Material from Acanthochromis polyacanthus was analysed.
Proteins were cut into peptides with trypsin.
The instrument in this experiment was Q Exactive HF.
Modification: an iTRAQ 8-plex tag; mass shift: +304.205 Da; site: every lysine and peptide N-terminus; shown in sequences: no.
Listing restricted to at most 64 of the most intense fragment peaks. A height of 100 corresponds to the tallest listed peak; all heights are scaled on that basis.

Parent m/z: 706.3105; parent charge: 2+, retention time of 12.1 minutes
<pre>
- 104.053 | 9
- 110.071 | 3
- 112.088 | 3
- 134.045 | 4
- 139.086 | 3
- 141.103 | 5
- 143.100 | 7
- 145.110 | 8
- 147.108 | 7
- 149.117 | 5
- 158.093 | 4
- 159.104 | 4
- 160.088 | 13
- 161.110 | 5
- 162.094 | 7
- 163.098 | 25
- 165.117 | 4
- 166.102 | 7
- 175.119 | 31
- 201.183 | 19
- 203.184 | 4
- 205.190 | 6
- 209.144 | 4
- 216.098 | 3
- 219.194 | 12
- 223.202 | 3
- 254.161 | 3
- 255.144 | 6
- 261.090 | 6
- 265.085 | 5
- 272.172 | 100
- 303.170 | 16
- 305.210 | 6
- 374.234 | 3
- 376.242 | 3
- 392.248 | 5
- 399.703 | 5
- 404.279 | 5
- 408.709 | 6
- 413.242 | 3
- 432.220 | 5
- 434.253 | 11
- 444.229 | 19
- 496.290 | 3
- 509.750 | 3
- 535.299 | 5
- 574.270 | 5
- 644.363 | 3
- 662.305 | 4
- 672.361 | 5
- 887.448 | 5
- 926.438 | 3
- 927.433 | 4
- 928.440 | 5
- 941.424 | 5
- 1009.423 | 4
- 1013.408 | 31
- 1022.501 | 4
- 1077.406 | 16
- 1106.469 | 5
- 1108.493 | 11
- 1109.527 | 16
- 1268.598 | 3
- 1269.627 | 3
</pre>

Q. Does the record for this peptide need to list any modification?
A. No, there is none to report.

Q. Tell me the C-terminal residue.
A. Aspartate, written D.

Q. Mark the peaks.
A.
- imm(M), 104.053
- imm(H), 110.071
- y1, 134.045
- y2, 265.085
- intact tag, 305.210
- b5-H2O++, 399.703
- b5++, 408.709
- b1, 434.253
- b6++, 444.229
- b7++, 509.750
- b2, 535.299
- b8++, 574.270
- a3, 644.363
- b3, 672.361
- b6, 887.448

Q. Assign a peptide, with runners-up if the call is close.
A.
1. ETHSGAMEMD [firm]

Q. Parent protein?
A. Signal recognition particle 9 kDa protein (A0A3Q1G2G3), residues 77 to 86.

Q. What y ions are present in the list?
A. y1 and y2.

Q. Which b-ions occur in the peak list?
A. b1, b2, b3, b5, b6, b7 and b8.